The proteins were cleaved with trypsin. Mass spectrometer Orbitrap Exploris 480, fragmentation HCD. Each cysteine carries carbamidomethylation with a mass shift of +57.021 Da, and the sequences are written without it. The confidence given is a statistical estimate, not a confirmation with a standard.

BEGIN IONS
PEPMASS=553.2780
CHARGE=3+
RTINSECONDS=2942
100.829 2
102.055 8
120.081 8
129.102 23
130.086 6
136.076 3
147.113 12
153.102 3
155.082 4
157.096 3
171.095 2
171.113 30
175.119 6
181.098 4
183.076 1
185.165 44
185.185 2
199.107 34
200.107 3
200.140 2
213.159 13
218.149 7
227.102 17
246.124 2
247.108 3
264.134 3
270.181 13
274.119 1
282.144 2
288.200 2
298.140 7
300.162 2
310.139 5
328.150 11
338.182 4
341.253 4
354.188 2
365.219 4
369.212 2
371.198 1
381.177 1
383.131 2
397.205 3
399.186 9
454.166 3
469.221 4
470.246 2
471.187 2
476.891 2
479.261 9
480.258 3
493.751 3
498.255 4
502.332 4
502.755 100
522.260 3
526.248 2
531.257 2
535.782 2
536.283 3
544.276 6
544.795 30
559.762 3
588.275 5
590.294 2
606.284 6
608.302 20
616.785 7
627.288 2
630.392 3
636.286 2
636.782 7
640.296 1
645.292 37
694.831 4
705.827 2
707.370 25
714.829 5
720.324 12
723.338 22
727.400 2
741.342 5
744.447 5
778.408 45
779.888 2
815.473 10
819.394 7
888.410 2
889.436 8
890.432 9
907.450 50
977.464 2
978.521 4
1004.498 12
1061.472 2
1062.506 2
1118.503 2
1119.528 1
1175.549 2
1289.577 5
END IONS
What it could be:
- VIGVGGGGGNAVNHMYR: firm, 99%
Modified residues: none
Formula: C70H112N24O21S
Calculated monoisotopic mass: 1656.8155 Da
Share of listed intensity explained: 26%
Cleavages seen: 15 of 16
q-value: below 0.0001
Precursor neutral mass: 1656.812 Da
Residues the ladder does not order: G9-N10
Labelled peaks: 136.076 [immonium Y], 175.119 [y(1)], 185.165 [a(2)], 213.159 [b(2)], 270.181 [b(3)], 338.182 [y(2)], 469.221 [y(3)], 531.257 [y(9)^2], 559.762 [y(10)^2], 588.275 [y(11)^2], 606.284 [y(4)], 616.785 [y(12)^2], 636.782 [y(13)-NH3^2], 645.292 [y(13)^2], 694.831 [y(14)^2], 714.829 [y(15)-NH3^2], 720.324 [y(5)], 723.338 [y(15)^2], 779.888 [y(16)^2], 819.394 [y(6)], 890.432 [y(7)], 1118.503 [y(10)], 1175.549 [y(11)], 1289.577 [y(13)]